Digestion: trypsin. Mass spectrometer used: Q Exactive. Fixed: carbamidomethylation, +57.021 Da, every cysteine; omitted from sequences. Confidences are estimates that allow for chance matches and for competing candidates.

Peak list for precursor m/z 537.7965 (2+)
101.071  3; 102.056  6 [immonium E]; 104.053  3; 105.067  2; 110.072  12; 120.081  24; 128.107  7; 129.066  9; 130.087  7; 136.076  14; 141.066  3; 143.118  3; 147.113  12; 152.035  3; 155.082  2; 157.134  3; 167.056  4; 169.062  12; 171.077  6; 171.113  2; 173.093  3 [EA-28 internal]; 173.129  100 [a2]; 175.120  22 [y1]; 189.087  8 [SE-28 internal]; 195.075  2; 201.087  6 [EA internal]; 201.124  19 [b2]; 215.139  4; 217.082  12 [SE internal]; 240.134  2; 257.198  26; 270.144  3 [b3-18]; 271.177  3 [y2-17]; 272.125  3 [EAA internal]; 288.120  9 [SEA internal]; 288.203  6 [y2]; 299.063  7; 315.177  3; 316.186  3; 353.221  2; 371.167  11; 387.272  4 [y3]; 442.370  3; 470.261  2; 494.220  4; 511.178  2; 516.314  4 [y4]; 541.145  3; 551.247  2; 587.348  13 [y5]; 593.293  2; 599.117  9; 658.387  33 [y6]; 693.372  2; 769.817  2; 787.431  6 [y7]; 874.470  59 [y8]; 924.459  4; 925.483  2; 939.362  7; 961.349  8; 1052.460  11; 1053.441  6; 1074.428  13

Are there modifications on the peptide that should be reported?
Negative.

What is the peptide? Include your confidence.
SISEAAEVLR [secure, 99%]

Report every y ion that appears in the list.
y1, y2, y3, y4, y5, y6, y7 and y8.

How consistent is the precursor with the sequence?
The error is +6.3 ppm relative to the theoretical m/z of 537.7931.